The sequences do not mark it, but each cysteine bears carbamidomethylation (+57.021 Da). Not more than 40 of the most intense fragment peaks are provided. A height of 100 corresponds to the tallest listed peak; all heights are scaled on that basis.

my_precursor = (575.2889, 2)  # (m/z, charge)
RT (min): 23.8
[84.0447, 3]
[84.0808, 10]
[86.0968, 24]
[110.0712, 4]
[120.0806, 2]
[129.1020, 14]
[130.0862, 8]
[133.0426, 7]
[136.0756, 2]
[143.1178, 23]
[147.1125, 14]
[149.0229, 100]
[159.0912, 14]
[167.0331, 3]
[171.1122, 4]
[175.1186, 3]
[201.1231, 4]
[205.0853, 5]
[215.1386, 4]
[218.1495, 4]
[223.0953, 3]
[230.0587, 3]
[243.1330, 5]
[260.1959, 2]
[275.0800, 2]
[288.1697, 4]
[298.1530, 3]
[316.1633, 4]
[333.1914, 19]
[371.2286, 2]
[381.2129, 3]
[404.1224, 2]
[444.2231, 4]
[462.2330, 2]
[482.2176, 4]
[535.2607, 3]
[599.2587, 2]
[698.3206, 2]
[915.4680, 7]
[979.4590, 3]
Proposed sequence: GLGGSM[Oxidation]HLYAK
Confidence: fairly high, 90%
Runners-up: -
Formula: C50H80N14O15S | Error: -1.4 ppm | Residues whose order the peaks leave open: G1-L2, G3-L8
What each peak is:
m/z 86.0968: imm L/I
m/z 143.1178: a2
m/z 129.1020: y1-H2O
m/z 147.1125: y1
m/z 84.0808: imm K-NH3
m/z 130.0862: y1-NH3
m/z 915.4680: y9-CH4SO
m/z 218.1495: y2
m/z 201.1231: y2-NH3
m/z 171.1122: b2
m/z 110.0712: imm H
m/z 979.4590: y9
m/z 381.2129: y3
m/z 136.0756: imm Y

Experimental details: The material is from Schistosoma mansoni. Recorded for this sample: material: male posterior third (back end); time: adult, 45 days after mouse infection; sex: male. Protein digestion was performed with trypsin.